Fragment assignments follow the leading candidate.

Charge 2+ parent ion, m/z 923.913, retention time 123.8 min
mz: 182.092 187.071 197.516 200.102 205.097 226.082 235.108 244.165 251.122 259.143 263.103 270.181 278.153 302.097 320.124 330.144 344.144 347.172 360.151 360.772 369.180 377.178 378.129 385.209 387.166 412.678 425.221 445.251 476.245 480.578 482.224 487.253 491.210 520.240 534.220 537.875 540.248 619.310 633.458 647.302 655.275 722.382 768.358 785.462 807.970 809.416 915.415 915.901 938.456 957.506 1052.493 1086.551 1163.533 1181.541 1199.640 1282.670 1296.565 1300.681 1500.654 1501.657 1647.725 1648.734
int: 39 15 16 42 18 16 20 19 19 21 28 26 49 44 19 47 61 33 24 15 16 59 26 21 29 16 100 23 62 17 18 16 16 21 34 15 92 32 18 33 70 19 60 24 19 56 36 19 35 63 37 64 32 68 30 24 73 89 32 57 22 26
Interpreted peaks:
- y3, 377.178
- y4, 476.245
- y6, 722.382
- y7, 809.416
- y8, 938.456
- y9, 1052.493
- y10, 1181.541
- y11, 1296.565
- y13, 1500.654
- y14, 1647.725
- b2, 200.102
- b3, 347.172
- y3-NH3, 360.151
- y10-H2O, 1163.533
- b2-H2O, 182.092
- b3-NH3, 330.144
- b4-NH3, 387.166
- internal GFD, 320.124
- y13 isotope, 1501.657
- y14 isotope, 1648.734
Proposed peptide: QAFGFDENESFVVSDR (confidence 99%)
Mods: none
Chemical formula: C81H115N21O29
Cleavages seen: 10 of 15
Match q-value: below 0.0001
Measured neutral mass: 1845.811 Da
Order not shown by the fragments: Q1-A2, G4-F5, F11-V12, S14-R16

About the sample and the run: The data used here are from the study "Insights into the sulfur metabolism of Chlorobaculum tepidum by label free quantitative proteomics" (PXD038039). Species: Chlorobaculum tepidum TLS. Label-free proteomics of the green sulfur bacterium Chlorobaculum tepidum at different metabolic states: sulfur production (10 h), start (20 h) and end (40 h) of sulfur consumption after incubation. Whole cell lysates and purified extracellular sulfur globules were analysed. Sample details: material: whole cell lysate; time: 40 hours post incubation. Cleavage enzyme: trypsin. Frag. method: HCD.